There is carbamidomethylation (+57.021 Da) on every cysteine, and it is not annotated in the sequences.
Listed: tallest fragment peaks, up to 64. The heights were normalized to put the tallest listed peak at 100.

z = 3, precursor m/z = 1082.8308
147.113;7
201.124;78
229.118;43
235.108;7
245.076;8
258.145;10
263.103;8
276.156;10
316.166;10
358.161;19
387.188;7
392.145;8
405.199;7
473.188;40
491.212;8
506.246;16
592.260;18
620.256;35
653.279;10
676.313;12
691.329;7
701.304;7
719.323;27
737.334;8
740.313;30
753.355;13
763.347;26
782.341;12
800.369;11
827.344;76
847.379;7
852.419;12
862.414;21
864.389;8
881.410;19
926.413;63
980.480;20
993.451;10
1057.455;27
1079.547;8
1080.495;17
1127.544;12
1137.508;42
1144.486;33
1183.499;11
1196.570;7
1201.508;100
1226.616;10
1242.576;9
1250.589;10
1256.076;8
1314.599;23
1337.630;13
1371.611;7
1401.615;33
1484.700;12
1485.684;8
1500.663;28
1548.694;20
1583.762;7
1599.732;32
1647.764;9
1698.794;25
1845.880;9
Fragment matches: y1+ +K at 147.113 | y2+ +E at 276.156 | y3+ +E at 405.199 | y4+ +T at 506.246 | y5+ +M[+15.9949] at 653.279 | y6+ +S at 740.313 | y7+ +S at 827.344 | y8+ +V at 926.413 | y9+ +M at 1057.455 | y10+ +S at 1144.486 | y11+ +G at 1201.508 | y12+ +L at 1314.599 | y14+ +FS at 1548.694 | y15+ +V at 1647.764 | b2+ +DI at 229.118 | b3+ +E at 358.161 | b4+ +D at 473.188 | b5+ +F at 620.256 | b6+ +V at 719.323 | b7+ +Q at 847.379 | b13++ at 701.304 | b14+ +V at 1500.663 | b15+ +V at 1599.732 | b15++ at 800.369 | b16+ +V at 1698.794 | b17+ +F at 1845.880 | y2-H2O+ at 258.145 | y3-H2O+ at 387.188 | y6-CH4SO+ at 676.313 | y7-CH4SO+ at 763.347 | y8-CH4SO+ at 862.414 | y9-CH4SO+ at 993.451 | y10-CH4SO+ at 1080.495 | y11-CH4SO+ at 1137.508 | y11-H2O+ at 1183.499 | y12-CH4SO+ at 1250.589 | y13-CH4SO+ at 1337.630 | y14-CH4SO+ at 1484.700 | y15-CH4SO+ at 1583.762 | y24-NH3++ at 1256.076 | a2+ at 201.124 | a5+ at 592.260 | a6+ at 691.329 | int. FS at 235.108 | int. ED at 245.076 | int. DF at 263.103 | int. EDF at 392.145 | int. EDFV at 491.212
Plausible peptides:
- DIEDFVQSSGEHGVVVFSLGSMVSSM[+15.9949]TEEK, very strong
Calculated mass: 3245.4744 Da
Precursor mass error: -1.2 ppm
Explained intensity: 85%
Cleavages seen: 23 of 29
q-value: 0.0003
Measured neutral mass: 3245.471 Da

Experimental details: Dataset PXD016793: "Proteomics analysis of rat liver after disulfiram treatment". In terms of species, the sample is from Rattus norvegicus. Enzyme: trypsin. Note that the data were acquired on Q Exactive with HCD fragmentation.